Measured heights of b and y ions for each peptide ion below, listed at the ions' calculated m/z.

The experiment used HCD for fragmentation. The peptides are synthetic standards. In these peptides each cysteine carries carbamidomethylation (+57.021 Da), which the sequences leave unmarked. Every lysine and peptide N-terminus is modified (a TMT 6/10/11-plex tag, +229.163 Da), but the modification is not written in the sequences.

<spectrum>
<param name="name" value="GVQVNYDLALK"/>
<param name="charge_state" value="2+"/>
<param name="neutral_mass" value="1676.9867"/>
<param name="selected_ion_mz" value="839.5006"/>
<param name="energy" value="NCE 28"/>
<masses>287.192 376.276 386.260 489.360 514.319 560.397 613.387 673.481 727.430 788.508 890.493 951.571 1005.520 1065.614 1118.604 1164.683 1189.641 1292.741 1302.725 1391.810</masses>
<heights>160 830 400 380 470 320 410 1000 250 240 180 160 820 280 200 170 230 210 330 50</heights>
<ann>"b1+" "y1+" "b2+" "y2+" "b3+" "y3+" "b4+" "y4+" "b5+" "y5+" "b6+" "y6+" "b7+" "y7+" "b8+" "y8+" "b9+" "y9+" "b10+" "y10+"</ann>
</spectrum>

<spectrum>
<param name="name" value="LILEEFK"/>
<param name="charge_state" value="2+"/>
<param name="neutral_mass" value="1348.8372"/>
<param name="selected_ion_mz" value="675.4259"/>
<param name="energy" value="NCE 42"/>
<masses>343.254 376.276 456.338 523.344 569.422 652.387 698.465 781.429 827.508 894.513 974.576 1007.597</masses>
<heights>1000 320 580 340 260 220 280 200 210 250 50 160</heights>
<ann>"b1+" "y1+" "b2+" "y2+" "b3+" "y3+" "b4+" "y4+" "b5+" "y5+" "b6+" "y6+"</ann>
</spectrum>

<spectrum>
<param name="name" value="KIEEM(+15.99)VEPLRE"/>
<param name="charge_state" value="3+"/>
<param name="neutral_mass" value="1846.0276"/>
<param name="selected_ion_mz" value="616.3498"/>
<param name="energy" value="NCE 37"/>
<masses>148.060 294.218 304.162 350.760 415.281 417.246 479.802 514.298 553.320 587.428 602.854 643.341 667.375 742.409 958.597</masses>
<heights>77 352 88 154 659 22 780 1000 253 110 121 154 198 187 44</heights>
<ann>"y1+" "b1++" "y2+" "b2++" "b3++" "y3+" "b4++" "y4+" "b5++" "b1+" "b6++" "y5+" "b7++" "y6+" "b4+"</ann>
</spectrum>

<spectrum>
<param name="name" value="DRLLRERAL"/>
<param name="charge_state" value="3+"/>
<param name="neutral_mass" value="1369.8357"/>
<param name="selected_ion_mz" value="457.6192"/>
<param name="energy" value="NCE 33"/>
<masses>132.102 203.139 251.153 345.197 359.240 379.238 435.780 442.287 488.283 506.809 513.830 644.384 870.552</masses>
<heights>115 38 115 962 154 77 154 269 192 115 1000 77 38</heights>
<ann>"y1+" "y2+" "b2++" "b1+" "y3+" "y6++" "y7++" "b5++" "y4+" "b6++" "y8++" "y5+" "y7+"</ann>
</spectrum>

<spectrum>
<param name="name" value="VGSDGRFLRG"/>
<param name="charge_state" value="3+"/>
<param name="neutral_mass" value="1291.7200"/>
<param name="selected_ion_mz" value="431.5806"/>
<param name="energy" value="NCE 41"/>
<masses>232.140 324.701 329.239 345.224 353.211 386.260 401.224 473.292 474.759 492.293 588.319</masses>
<heights>260 470 360 290 990 450 350 440 70 1000 690</heights>
<ann>"y2+" "y5++" "b1+" "y3+" "y6++" "b2+" "b6++" "b3+" "b7++" "y4+" "b4+"</ann>
</spectrum>

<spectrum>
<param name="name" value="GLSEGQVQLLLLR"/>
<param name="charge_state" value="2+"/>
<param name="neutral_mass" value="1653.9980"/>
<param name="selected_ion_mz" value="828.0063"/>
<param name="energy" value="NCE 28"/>
<masses>175.119 287.192 288.203 400.276 401.287 487.308 514.371 616.350 628.372 755.514 801.430 854.582 900.499 1028.557 1039.662 1141.641 1255.737 1367.810 1368.821 1480.894</masses>
<heights>1000 380 290 750 280 190 110 760 280 130 510 200 410 380 670 390 730 400 370 300</heights>
<ann>"y1+" "b1+" "y2+" "b2+" "y3+" "b3+" "y4+" "b4+" "y11++" "y6+" "b6+" "y7+" "b7+" "b8+" "y9+" "b9+" "y11+" "b11+" "y12+" "b12+"</ann>
</spectrum>

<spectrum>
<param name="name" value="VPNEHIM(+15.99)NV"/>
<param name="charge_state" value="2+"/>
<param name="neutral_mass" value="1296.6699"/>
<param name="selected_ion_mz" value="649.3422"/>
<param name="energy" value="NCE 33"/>
<masses>232.129 329.239 379.165 403.722 460.264 492.249 533.781 540.334 590.803 629.308 669.377 806.436 919.520 969.446</masses>
<heights>50 280 220 1000 420 50 510 50 210 30 350 330 150 60</heights>
<ann>"y2+" "b1+" "y3+" "b5++" "b6++" "y4+" "b7++" "b3+" "b8++" "y5+" "b4+" "b5+" "b6+" "y8+"</ann>
</spectrum>

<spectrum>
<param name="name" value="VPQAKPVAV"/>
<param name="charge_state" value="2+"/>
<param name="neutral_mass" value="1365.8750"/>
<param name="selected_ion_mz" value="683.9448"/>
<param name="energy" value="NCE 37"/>
<masses>189.123 329.239 385.245 426.291 491.826 519.829 540.352 554.350 589.887 625.405 742.502 813.540 941.598 982.645 1038.651</masses>
<heights>10 1000 60 10 200 70 20 30 110 110 50 50 20 10 330</heights>
<ann>"y2+" "b1+" "y4+" "b2+" "b5++" "y8++" "b6++" "b3+" "b7++" "b8++" "y5+" "y6+" "y7+" "b5+" "y8+"</ann>
</spectrum>

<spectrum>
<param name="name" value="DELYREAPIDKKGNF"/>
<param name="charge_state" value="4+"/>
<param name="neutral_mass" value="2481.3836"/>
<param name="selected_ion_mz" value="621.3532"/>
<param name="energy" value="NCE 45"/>
<masses>166.086 280.129 345.197 453.748 474.240 518.269 526.337 553.788 583.850 587.324 602.314 640.392 658.856 688.919 694.409 713.405 716.370 724.437 750.387 788.959 906.488 1035.531 1106.568 1431.732</masses>
<heights>30 30 550 280 1000 120 370 90 80 870 70 70 50 230 120 70 460 90 270 30 50 50 30 80</heights>
<ann>"y1+" "y2+" "b1+" "b5++" "b2+" "b6++" "y5++" "b7++" "y6++" "b3+" "b8++" "y7++" "b9++" "y8++" "y4+" "y14+++" "b10++" "y9++" "b4+" "y10++" "b5+" "b6+" "b7+" "b10+"</ann>
</spectrum>

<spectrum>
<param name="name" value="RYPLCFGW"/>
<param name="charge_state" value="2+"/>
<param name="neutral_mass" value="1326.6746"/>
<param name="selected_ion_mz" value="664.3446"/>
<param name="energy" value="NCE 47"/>
<masses>205.097 262.119 380.239 386.271 460.255 549.335 646.387 759.471 779.354</masses>
<heights>770 540 210 1000 210 170 200 300 50</heights>
<ann>"y1+" "y2+" "b4++" "b1+" "b5++" "b2+" "b3+" "b4+" "y6+"</ann>
</spectrum>

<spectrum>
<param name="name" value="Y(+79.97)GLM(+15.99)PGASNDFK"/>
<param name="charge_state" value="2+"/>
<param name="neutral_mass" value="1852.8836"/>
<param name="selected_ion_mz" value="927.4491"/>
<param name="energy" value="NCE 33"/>
<masses>376.276 473.200 523.344 530.221 532.782 638.371 643.305 752.414 790.341 839.446 910.483 967.505 1015.452 1064.557 1211.593 1331.554 1381.698</masses>
<heights>350 270 1000 140 30 160 460 130 400 160 120 50 50 730 40 90 30</heights>
<ann>"y1+" "b1+" "y2+" "b2+" "y8++" "y3+" "b3+" "y4+" "b4+" "y5+" "y6+" "y7+" "b7+" "y8+" "y9+" "b10+" "y11+"</ann>
</spectrum>

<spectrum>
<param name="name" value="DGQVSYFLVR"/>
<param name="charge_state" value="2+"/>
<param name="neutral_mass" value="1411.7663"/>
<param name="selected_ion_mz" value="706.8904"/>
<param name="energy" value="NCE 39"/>
<masses>175.119 274.187 345.197 387.271 402.219 530.277 534.340 629.346 697.403 716.378 784.435 879.441 883.504 1011.562 1026.509 1068.584 1139.593</masses>
<heights>1000 110 390 90 120 440 60 230 70 410 120 390 80 30 270 340 80</heights>
<ann>"y1+" "y2+" "b1+" "y3+" "b2+" "b3+" "y4+" "b4+" "y5+" "b5+" "y6+" "b6+" "y7+" "y8+" "b7+" "y9+" "b8+"</ann>
</spectrum>